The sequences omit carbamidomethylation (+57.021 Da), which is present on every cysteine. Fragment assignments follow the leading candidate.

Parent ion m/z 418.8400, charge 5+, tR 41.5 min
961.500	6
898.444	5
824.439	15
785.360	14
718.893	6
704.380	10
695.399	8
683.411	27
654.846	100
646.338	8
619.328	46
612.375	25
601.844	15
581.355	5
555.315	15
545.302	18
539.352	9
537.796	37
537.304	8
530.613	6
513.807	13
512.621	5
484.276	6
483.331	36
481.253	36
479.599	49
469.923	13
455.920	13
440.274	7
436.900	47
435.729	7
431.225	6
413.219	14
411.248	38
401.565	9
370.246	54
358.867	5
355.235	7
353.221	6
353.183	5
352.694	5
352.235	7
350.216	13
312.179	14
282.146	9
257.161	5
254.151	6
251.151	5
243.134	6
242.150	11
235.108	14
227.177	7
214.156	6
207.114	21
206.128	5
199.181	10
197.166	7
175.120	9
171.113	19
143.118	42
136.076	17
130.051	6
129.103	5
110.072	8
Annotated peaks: 175.120 = y1 +R, 312.179 = y2 +H, 411.248 = y3 +V, 206.128 = y3++, 581.355 = y5 +GI, 695.399 = y6 +N, 824.439 = y7 +E, 961.500 = y8 +H, 481.253 = y8++, 537.796 = y9++ +L, 358.867 = y9+++, 619.328 = y10++ +Y, 413.219 = y10+++, 654.846 = y11++ +A, 436.900 = y11+++, 704.380 = y12++ +V, 469.923 = y12+++, 257.161 = b2 +KQ, 370.246 = b3 +I, 483.331 = b4 +L, 612.375 = b5 +E, 683.411 = b6 +A, 646.338 = y11-NH3++, 352.235 = b3-H2O, 353.221 = b3-NH3, 143.118 = AV-CO internal, 171.113 = AV internal, 199.181 = IL-CO internal, 207.114 = AY-CO internal, 214.156 = QI-CO internal, 227.177 = IL internal, 235.108 = AY internal, 242.150 = QI internal, 243.134 = LE internal, 251.151 = LH internal, 355.235 = QIL internal, 484.276 = QILE internal, 110.072 = imm(H), 136.076 = imm(Y)
Suggested sequence: KQILEAVAYLHENGIVHR
Match probability: 99%
Formula: C94H152N28O26 | Precursor mass error: +9.7 ppm | Intensity explained: 74% | Bonds covered: 15 of 17 | Organism: Homo sapiens | Precursor neutral mass: 2089.164 Da

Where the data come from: Species of origin: Homo sapiens. Fragmentation type: HCD.